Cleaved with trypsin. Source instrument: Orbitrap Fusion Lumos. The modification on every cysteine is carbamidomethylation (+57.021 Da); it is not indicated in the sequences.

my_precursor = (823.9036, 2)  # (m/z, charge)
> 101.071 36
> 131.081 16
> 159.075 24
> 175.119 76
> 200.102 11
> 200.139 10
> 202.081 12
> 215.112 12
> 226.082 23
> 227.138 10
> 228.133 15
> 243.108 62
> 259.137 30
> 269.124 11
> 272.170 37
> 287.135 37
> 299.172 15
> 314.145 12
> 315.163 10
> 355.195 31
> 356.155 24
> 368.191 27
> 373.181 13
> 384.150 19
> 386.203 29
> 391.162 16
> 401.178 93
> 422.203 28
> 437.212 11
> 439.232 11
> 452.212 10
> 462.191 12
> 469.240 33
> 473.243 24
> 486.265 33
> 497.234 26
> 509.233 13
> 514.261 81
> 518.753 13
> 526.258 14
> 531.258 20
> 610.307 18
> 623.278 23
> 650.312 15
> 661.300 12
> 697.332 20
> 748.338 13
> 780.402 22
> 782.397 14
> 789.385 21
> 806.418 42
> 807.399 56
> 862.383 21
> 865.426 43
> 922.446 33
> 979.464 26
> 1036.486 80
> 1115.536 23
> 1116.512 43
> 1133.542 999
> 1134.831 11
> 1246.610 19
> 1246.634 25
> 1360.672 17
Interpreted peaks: 175.12 = y(1), 272.17 = y(2), 473.24 = y(4), 610.31 = y(5), 697.33 = y(6), 865.43 = y(8), 922.45 = y(9), 979.46 = y(10), 1036.49 = y(11), 518.75 = y(11)++, 1133.54 = y(12), 1246.63 = y(13), 1360.67 = y(14), 780.40 = y(16)++, 159.08 = b(2), 287.14 = b(3), 401.18 = b(4), 514.26 = b(5), 1115.54 = y(12)-H2O, 1116.51 = y(12)-NH3, 269.12 = b(3)-H2O, 384.15 = b(4)-NH3, 497.23 = b(5)-NH3, 131.08 = a(2), 259.14 = a(3), 373.18 = a(4), 486.27 = a(5), 200.10 = internal AQ, 200.14 = internal NL-CO, 202.08 = internal SN, 215.11 = internal QN-CO, 228.13 = internal NL, 243.11 = internal QN, 314.15 = internal AQN, 437.21 = internal PGGGPA, 101.07 = Imm-Q
Assignment: SAQNLPGGGPASHSNPR
Confidence in the match: very high
PTMs: none | Elemental formula: C67H107N25O24 | Mass error: +0.3 ppm | Matched intensity: 78% | Bonds covered: 14 of 16 | Measured neutral mass: 1645.793 Da | Order taken from the database: P10-A11, S14-N15